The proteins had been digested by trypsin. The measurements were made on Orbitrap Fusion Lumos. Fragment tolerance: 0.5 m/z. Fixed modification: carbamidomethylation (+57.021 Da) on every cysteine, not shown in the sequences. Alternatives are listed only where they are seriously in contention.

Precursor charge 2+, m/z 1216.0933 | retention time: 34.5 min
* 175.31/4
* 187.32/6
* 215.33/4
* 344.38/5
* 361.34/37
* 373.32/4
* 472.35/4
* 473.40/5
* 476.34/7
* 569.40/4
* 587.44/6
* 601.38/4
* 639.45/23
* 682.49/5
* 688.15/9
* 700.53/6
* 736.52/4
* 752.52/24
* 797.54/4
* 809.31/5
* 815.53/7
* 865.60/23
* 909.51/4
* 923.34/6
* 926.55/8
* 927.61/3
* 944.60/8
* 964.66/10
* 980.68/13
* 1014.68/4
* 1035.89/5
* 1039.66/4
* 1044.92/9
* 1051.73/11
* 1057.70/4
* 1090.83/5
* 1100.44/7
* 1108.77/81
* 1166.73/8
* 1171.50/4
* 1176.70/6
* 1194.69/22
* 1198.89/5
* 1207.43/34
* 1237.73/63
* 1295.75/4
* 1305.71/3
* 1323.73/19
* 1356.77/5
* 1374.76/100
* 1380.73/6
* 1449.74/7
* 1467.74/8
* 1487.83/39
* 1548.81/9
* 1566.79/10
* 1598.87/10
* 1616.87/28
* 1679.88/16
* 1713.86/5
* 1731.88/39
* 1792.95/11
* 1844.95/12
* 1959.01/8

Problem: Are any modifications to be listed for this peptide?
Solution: Negative.

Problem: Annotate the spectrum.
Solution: 175.31 (y1+); 361.34 (y3+); 476.34 (y4+); 639.45 (y5+); 752.52 (y6+); 865.60 (y7+); 964.66 (y8+); 1051.73 (y9+); 1108.77 (y10+); 1237.73 (y11+); 1374.76 (y12+); 688.15 (y12++); 1487.83 (y13+); 1616.87 (y14+); 809.31 (y14++); 1731.88 (y15+); 1844.95 (y16+); 923.34 (y16++); 1959.01 (y17+); 1044.92 (y18++); 215.33 (b2+); 344.38 (b3+); 473.40 (b4+); 587.44 (b5+); 700.53 (b6+); 815.53 (b7+); 944.60 (b8+); 1057.70 (b9+); 1194.69 (b10+); 1323.73 (b11+); 1380.73 (b12+); 1467.74 (b13+); 1566.79 (b14+); 1679.88 (b15+); 1792.95 (b16+); 1356.77 (y12-H2O+); 1598.87 (y14-H2O+); 1713.86 (y15-H2O+); 569.40 (b5-H2O+); 682.49 (b6-H2O+); 797.54 (b7-H2O+); 926.55 (b8-H2O+); 1039.66 (b9-H2O+); 1176.70 (b10-H2O+); 1305.71 (b11-H2O+); 1449.74 (b13-H2O+); 1548.81 (b14-H2O+); 187.32 (a2+); 1166.73 (a10+); 1295.75 (a11+); 1207.43 (parent-H2O++)

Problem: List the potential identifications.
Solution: TIEENLDELHEGSVIIYDGER (confidence 90%)

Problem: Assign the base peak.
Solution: The ion at m/z 1374.76 is y12+, corresponding to the last 12 residues (HEGSVIIYDGER), charge 1+.

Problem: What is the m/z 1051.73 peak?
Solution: m/z 1051.73 is y9+: the last 9 residues (SVIIYDGER), charge 1+.

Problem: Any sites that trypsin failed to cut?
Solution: Zero missed sites.

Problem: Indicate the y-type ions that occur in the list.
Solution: y1, y3, y4, y5, y6, y7, y8, y9, y10, y11, y12, y13, y14, y15, y16, y17 and y18.